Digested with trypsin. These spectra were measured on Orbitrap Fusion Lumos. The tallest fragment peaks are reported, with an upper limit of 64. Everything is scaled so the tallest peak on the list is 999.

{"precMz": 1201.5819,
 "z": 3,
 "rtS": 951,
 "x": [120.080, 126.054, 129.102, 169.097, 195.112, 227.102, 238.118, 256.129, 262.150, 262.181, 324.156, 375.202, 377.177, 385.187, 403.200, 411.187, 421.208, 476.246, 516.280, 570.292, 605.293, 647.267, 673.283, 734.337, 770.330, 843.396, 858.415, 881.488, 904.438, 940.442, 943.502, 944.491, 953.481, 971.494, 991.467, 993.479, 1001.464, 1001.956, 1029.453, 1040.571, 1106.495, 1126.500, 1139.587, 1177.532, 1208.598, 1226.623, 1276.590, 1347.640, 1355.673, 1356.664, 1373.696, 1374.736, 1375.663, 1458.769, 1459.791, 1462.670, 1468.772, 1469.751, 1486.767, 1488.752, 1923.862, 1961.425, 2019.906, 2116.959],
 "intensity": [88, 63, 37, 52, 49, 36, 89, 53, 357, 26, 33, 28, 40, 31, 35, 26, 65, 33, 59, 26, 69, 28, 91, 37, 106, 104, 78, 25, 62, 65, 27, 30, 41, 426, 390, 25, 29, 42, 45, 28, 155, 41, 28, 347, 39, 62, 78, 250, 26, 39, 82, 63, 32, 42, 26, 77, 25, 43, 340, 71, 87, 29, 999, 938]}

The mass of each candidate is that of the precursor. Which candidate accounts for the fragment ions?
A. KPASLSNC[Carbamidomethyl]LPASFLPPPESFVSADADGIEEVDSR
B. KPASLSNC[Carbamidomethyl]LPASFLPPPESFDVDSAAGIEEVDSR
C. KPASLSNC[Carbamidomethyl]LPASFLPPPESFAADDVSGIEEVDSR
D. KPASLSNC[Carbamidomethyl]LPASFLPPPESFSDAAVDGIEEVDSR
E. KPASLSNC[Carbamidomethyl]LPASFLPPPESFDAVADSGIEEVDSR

Pick E, KPASLSNC[Carbamidomethyl]LPASFLPPPESFDAVADSGIEEVDSR.

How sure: very strong
Fragment matches:
m/z 120.080: Imm-F
m/z 169.097: int PA
m/z 195.112: int PP
m/z 227.102: int PE
m/z 238.118: int PAS-H2O
m/z 256.129: int PAS
m/z 262.150: y2
m/z 324.156: int PPE
m/z 377.177: y3
m/z 403.200: int PASF
m/z 411.187: int PPES
m/z 421.208: int PPPE
m/z 476.246: y4
m/z 516.280: int PASFL
m/z 570.292: b11(2+)
m/z 605.293: y5
m/z 647.267: int PESFDA
m/z 673.283: int PPESFD
m/z 734.337: y6
m/z 858.415: b8
m/z 904.438: y8
m/z 943.502: a9
m/z 953.481: b9-H2O
m/z 971.494: b9
m/z 991.467: y9
m/z 1001.464: y19-H2O(2+)
m/z 1001.956: y19-NH3(2+)
m/z 1106.495: y10
m/z 1139.587: b11
m/z 1177.532: y11
m/z 1208.598: b12-H2O
m/z 1226.623: b12
m/z 1276.590: y12
m/z 1347.640: y13
m/z 1355.673: b13-H2O
m/z 1356.664: b13-NH3
m/z 1373.696: b13
m/z 1458.769: a14
m/z 1462.670: y14
m/z 1468.772: b14-H2O
m/z 1469.751: b14-NH3
m/z 1486.767: b14
m/z 2019.906: y19
m/z 2116.959: y20